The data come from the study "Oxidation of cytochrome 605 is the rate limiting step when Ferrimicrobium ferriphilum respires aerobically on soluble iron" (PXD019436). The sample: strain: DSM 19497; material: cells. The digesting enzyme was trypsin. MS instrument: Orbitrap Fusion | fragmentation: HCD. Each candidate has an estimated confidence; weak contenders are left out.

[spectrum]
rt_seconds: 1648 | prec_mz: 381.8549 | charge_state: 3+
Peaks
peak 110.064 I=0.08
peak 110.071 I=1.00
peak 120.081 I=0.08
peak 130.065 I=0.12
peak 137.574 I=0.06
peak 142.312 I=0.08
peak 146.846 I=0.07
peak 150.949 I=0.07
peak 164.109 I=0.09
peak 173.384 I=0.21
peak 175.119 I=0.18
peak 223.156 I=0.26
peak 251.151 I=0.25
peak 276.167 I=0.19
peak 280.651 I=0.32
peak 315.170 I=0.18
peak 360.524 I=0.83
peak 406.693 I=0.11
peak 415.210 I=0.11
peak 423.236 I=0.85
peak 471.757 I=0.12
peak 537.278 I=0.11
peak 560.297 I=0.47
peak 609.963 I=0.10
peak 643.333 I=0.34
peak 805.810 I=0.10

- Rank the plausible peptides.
  * HLWM(ox)HFTR (99%)

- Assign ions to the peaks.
  110.07 -> imm. H, 120.08 -> imm. F, 175.12 -> y1, 223.16 -> a2, 251.15 -> b2, 276.17 -> y2, 280.65 -> y4 2+, 360.52 -> p-CH4SO 3+, 423.24 -> y3, 560.30 -> y4, 643.33 -> y5-CH4SO

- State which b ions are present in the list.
  b2.

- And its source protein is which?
  L-lysine--8-amino-7-oxononanoate transaminase (bioK1, A0A0D8FYE0), residues 13 to 20.

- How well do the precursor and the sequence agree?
  Error in ppm: -1.3 (calculated m/z 381.8554).

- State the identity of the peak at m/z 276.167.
  The ion y2 accounts for m/z 276.167: the last 2 residues (TR), charge 1+.